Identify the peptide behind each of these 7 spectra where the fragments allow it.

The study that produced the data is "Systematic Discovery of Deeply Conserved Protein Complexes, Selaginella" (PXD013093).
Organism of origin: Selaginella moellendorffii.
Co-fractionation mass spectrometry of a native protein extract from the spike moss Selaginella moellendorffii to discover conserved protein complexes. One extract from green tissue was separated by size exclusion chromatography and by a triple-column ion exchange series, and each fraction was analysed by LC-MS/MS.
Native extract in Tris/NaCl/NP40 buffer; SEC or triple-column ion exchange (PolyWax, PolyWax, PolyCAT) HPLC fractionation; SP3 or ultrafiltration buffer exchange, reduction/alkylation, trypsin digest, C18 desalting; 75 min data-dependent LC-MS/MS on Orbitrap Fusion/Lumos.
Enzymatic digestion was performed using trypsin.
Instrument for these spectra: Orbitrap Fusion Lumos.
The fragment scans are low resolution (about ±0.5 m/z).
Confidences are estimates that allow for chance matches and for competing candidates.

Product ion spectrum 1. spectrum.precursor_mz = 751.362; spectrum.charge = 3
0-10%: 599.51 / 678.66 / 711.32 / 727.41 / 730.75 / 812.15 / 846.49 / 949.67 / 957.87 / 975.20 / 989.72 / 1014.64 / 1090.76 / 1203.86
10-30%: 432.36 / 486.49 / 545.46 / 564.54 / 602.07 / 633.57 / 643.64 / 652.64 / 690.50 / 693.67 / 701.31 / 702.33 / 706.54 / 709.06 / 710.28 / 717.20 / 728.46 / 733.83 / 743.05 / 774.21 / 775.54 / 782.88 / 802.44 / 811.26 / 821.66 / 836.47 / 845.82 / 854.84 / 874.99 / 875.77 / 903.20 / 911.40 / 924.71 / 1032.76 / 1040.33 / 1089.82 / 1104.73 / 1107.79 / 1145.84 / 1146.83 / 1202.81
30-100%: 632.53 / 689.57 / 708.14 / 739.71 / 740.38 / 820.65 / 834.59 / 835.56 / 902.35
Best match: M(+15.99)PPAVGHQPTLGTEMGSLQER (confidence 99%)
PTMs: oxidation on M1
Fragment ions:
432.36 → y3
545.46 → y4
632.53 → y5
689.57 → y6
820.65 → y7
949.67 → y8
706.54 → b7
834.59 → b8
1032.76 → b10
1145.84 → b11
1202.81 → b12
717.20 → b14++
811.26 → b16++
854.84 → b17++
911.40 → b18++
975.20 → b19++
1014.64 → b10-H2O
643.64 → b13-H2O++
708.14 → b14-H2O++
902.35 → b18-H2O++
602.07 → b12++ or y11-H2O++
652.64 → b13++ or y12-H2O++
633.57 → y5 isotope
690.50 → y6 isotope
821.66 → y7 isotope
1146.83 → b11 isotope
1203.86 → b12 isotope

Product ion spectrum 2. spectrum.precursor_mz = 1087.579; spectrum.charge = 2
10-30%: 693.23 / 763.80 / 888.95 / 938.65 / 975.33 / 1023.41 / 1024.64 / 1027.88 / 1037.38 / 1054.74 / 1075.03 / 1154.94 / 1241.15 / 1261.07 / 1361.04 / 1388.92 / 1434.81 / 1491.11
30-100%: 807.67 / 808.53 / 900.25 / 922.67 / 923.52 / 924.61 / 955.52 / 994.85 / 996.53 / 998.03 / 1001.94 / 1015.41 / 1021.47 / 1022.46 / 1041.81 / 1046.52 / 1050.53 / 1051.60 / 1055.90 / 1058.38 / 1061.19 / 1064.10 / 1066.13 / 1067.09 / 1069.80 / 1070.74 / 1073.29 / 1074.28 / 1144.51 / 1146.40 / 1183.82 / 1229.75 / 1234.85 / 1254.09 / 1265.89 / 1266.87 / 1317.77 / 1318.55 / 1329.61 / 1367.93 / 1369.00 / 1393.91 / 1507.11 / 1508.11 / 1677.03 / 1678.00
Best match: VLSVVGLLQDEVDPMVSVM(+15.99)K (confidence 45%); else VLSVVGLLQDEVDPM(+15.99)VSVMK (confidence 45%)
These differ only in where the modification sits.
Protein match: AAA+ ATPase domain-containing protein (SELMODRAFT_267030, D8R6E7)
Fragment ions, taking the likeliest candidate:
807.67 → y7
922.67 → y8
1021.47 → y9
1265.89 → y11
1393.91 → y12
1507.11 → y13
1677.03 → y15
1367.93 → b13
763.80 → b8-H2O
808.53 → y7 isotope
923.52 → y8 isotope
1022.46 → y9 isotope
1369.00 → b13 isotope
1678.00 → y15 isotope

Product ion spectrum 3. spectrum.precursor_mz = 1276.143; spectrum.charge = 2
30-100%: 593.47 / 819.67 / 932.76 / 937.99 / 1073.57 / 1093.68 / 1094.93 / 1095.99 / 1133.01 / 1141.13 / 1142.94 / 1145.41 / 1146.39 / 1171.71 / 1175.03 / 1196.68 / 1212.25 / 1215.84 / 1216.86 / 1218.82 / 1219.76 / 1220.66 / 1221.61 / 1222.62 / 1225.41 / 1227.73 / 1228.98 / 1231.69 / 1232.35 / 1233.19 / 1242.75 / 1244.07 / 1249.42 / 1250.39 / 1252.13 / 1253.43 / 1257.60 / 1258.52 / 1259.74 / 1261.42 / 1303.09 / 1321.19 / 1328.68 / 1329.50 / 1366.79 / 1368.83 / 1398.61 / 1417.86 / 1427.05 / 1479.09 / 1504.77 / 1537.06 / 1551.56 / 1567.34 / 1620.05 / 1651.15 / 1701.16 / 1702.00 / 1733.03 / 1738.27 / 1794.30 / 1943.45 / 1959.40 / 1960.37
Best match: TAVAQDDISGDGTTSTVILIGELM(+15.99)K (confidence 90%)
PTMs: oxidation on M24
Fragment ions:
593.47 → y5
819.67 → y7
932.76 → y8
1133.01 → y10
1219.76 → y11
1321.19 → y12
1479.09 → y14
1651.15 → y16
1738.27 → y17
1073.57 → b11
1231.69 → b13
1620.05 → b17
1733.03 → b18
1959.40 → b20
1220.66 → y11 isotope
1960.37 → b20 isotope

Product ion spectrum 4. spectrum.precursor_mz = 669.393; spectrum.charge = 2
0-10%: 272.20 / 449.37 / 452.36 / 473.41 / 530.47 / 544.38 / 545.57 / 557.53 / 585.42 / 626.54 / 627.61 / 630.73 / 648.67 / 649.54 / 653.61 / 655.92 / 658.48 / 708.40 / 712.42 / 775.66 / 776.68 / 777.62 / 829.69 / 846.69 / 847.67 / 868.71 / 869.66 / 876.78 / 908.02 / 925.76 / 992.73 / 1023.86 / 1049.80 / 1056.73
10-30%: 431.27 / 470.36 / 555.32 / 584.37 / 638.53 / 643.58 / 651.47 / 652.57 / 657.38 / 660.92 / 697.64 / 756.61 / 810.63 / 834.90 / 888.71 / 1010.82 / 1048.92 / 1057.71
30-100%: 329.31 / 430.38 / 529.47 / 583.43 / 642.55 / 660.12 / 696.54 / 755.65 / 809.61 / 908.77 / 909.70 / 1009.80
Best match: (-17.03)-QLTSGLLLVTGPR (confidence 99%)
PTMs: cyclisation to pyroglutamate on the N-terminus
Fragment ions:
272.20 → y2
329.31 → y3
430.38 → y4
529.47 → y5
642.55 → y6
755.65 → y7
868.71 → y8
925.76 → y9
557.53 → y11++
470.36 → b5
583.43 → b6
696.54 → b7
809.61 → b8
908.77 → b9
1009.80 → b10
452.36 → b5-H2O
992.73 → b10-NH3
431.27 → y4 isotope
530.47 → y5 isotope
584.37 → b6 isotope
643.58 → y6 isotope
756.61 → y7 isotope
810.63 → b8 isotope
909.70 → b9 isotope
1010.82 → b10 isotope

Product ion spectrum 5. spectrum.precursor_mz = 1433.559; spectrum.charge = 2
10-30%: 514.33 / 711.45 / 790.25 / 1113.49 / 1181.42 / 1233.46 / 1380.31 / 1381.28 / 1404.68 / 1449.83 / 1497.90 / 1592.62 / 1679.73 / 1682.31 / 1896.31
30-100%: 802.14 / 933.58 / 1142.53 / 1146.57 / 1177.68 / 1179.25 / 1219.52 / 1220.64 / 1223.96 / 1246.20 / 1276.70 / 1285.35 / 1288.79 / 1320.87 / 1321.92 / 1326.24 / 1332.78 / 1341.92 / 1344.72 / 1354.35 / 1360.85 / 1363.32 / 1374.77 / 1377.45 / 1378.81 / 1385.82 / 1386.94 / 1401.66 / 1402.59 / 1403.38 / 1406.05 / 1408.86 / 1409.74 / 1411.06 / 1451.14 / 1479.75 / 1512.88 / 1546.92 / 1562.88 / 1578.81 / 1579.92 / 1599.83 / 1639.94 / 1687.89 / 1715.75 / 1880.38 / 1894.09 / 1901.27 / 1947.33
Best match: EVEAAGGDEDGEEEEEEEEEELEER (confidence 75%)
Fragment ions:
933.58 → y7
1320.87 → y10
1449.83 → y11
1578.81 → y12
790.25 → y12++
1894.09 → y15
1288.79 → b13
1546.92 → b15
711.45 → b8-H2O
1321.92 → y10 isotope
1579.92 → y12 isotope

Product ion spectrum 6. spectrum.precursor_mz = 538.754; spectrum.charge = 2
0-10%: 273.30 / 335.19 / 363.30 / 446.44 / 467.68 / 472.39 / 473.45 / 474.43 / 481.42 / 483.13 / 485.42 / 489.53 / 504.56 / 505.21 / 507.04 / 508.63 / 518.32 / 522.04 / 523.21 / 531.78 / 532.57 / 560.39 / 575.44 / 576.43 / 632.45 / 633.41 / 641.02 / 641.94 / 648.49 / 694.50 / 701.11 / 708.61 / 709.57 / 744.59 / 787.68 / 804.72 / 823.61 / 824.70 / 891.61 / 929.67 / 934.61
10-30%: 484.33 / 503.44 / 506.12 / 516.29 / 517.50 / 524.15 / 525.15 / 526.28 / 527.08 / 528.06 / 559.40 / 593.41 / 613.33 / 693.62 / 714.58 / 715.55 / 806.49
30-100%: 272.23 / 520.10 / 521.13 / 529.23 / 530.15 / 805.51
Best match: AAGYTEPDPR (confidence 85%)
PTMs: none
Fragment ions:
272.23 → y2
484.33 → y4
613.33 → y5
714.58 → y6
934.61 → y8
503.44 → y9++
363.30 → b4
593.41 → b6
805.51 → b8
446.44 → b5-H2O
575.44 → b6-H2O
335.19 → a4
530.15 → p-H2O++
485.42 → y4 isotope
715.55 → y6 isotope
806.49 → b8 isotope

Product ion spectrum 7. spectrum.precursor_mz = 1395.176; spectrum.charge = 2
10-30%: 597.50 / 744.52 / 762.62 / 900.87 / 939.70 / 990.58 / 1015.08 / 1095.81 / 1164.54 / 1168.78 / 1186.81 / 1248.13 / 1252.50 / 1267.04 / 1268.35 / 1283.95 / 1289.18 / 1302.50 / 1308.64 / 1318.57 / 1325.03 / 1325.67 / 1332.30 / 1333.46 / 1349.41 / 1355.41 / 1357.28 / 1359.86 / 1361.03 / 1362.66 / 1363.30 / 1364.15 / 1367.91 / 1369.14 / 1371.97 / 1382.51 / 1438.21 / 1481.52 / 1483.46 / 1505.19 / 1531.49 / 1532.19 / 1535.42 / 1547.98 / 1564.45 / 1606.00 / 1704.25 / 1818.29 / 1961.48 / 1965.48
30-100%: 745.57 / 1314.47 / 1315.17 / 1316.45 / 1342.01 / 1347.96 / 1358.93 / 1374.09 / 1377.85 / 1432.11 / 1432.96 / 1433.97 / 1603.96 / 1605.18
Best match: EGTTM(+15.99)LLPNNVGDPSSM(+15.99)LATAFSLYK (confidence 40%)
Fragment ions:
900.87 → y8
1432.11 → y13
1603.96 → y15
1302.50 → y24++
762.62 → b7
1186.81 → b11
1358.93 → b13
744.52 → b7-H2O
1168.78 → b11-H2O
1359.86 → b13 isotope
1432.96 → y13 isotope